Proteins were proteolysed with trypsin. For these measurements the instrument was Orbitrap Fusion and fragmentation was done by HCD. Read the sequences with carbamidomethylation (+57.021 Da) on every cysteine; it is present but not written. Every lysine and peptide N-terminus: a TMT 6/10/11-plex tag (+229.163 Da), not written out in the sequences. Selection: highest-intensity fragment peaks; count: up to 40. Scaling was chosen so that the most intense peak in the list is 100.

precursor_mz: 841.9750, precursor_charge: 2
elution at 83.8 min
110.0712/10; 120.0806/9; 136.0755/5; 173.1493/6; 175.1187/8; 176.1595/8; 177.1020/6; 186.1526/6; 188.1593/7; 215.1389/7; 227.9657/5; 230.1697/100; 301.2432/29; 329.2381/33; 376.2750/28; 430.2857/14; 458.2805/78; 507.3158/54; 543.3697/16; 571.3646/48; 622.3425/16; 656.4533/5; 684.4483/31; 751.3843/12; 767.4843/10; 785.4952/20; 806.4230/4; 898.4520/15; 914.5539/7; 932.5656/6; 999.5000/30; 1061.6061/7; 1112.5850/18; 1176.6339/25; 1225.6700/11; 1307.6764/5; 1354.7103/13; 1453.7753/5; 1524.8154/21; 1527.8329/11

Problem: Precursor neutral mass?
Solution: Mass (neutral) 1681.935 Da, computed as (m/z − 1.00728) × 2.

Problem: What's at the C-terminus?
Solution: It is lysine (K).

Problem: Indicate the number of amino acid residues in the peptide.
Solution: 10 residues.

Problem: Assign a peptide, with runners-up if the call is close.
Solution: VEIITFEDMK [0.99]

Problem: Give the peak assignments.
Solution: 376.28 is y1, 507.32 is y2, 622.34 is y3, 751.38 is y4, 898.45 is y5, 999.50 is y6, 1112.59 is y7, 1225.67 is y8, 1354.71 is y9, 329.24 is b1, 458.28 is b2, 571.36 is b3, 684.45 is b4, 785.50 is b5, 932.57 is b6, 1061.61 is b7, 1176.63 is b8, 1307.68 is b9, 767.48 is b5-H2O, 914.55 is b6-H2O, 301.24 is a1, 430.29 is a2, 543.37 is a3, 656.45 is a4, 215.14 is int. IT, 120.08 is imm. F, 230.17 is whole tag